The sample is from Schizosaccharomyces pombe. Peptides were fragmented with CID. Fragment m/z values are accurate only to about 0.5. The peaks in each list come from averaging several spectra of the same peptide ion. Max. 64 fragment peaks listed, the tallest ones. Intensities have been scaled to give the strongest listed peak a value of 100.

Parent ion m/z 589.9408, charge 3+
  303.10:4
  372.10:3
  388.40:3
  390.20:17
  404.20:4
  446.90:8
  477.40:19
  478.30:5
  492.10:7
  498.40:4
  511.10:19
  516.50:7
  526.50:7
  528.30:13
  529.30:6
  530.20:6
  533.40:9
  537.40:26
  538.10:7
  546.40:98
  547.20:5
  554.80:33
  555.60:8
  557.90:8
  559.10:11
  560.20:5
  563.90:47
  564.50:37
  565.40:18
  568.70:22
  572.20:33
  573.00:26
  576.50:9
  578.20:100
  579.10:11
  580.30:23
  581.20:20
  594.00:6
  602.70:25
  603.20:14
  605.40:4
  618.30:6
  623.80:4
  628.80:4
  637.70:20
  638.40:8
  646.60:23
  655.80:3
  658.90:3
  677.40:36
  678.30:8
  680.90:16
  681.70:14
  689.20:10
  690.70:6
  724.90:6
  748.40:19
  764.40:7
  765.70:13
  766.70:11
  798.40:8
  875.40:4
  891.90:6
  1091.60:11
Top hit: QFEQAC[Carbamidomethyl]QQALSSSQR
How sure: 99%
Calculated mass: 1766.8006 Da
Intensity explained: 42%
Protein's organism: Schizosaccharomyces pombe
Labelled peaks: 303.10 = y(2) | 390.20 = y(3) | 446.90 = b(7)++ | 477.40 = y(4) | 478.30 = y(4) iso1 | 511.10 = b(8)++ | 533.40 = b(4) | 537.40 = b(9)-H2O++ | 546.40 = b(9)++ | 564.50 = y(5) | 565.40 = y(5) iso1 | 602.70 = b(10)++ | 618.30 = y(11)++ | 646.60 = b(11)++ | 677.40 = y(6) | 678.30 = y(6) iso1 | 680.90 = b(12)-H2O++ | 748.40 = y(7) | 764.40 = b(6) | 875.40 = b(7)-NH3 | 1091.60 = b(9)